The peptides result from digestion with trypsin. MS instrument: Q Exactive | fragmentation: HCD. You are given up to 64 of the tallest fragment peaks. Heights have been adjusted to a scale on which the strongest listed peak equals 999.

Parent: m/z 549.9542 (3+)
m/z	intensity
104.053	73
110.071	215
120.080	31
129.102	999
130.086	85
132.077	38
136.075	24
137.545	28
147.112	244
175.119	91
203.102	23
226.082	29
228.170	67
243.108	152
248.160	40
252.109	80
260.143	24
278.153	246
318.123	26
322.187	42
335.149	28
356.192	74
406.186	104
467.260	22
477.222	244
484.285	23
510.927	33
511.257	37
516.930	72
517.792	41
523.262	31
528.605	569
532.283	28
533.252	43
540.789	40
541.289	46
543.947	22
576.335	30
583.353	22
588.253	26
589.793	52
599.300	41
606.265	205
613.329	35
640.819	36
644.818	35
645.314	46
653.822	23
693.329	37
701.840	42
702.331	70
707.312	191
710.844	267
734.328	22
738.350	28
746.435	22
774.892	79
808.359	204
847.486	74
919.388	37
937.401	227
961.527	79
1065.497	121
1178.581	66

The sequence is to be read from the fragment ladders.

The precursor m/z of 549.9542 at charge 3+ translates to a neutral mass of 1646.841 Da.

y series | from C-terminus | start H2O + H+ (19.018):
y1 175.119: +156.101 = R
y2 335.149: +160.030 = C(+57.02)
y3 406.186: +71.037 = A
y4 477.222: +71.036 = A
y5 606.265: +129.043 = E
y6 707.312: +101.047 = T
y7 808.359: +101.047 = T
y8 937.401: +129.042 = E
y9 1065.497: +128.096 = K
y10 1178.581: +113.084 = L/I
From the last y ion to the whole peptide (MH+): 469.27 = a gap of unknown composition

Start at 1.007 (a proton) and follow the b series from the N-terminus:
b2 228.170: +227.163 = possibly K + V (order not shown)
b? 583.353: +355.183 = a gap of unknown composition

Between the cleavages of b 228.170 and y 1178.581, by the precursor mass: 242.10 = possibly N + Q (order not shown)

Partial sequence: [gap 227.163][gap 242.10]LKETTEAAC(cam)R. I and L are not distinguished.

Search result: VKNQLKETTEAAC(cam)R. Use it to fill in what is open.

- VK: calculated 227.163, observed 227.163
- NQ: calculated 242.102, observed 242.10
Its calculated mass is 1646.841 Da, and the precursor gives 1646.841.

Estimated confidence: confident
Fragment annotation: 175.119 = y1, 228.170 = b2, 318.123 = y2-NH3, 335.149 = y2, 356.192 = internal NQL, 406.186 = y3, 477.222 = y4, 484.285 = internal KNQL, 516.930 = y13 3+, 533.252 = y9 2+, 543.947 = precursor-H2O 3+, 583.353 = b5, 588.253 = y5-H2O, 589.793 = y10 2+, 606.265 = y5, 613.329 = b11-NH3 2+, 644.818 = y11-H2O 2+, 645.314 = y11-NH3 2+, 653.822 = y11 2+, 701.840 = y12-H2O 2+, 702.331 = y12-NH3 2+, 707.312 = y6, 710.844 = y12 2+, 774.892 = y13 2+, 808.359 = y7, 919.388 = y8-H2O, 937.401 = y8, 1065.497 = y9, 1178.581 = y10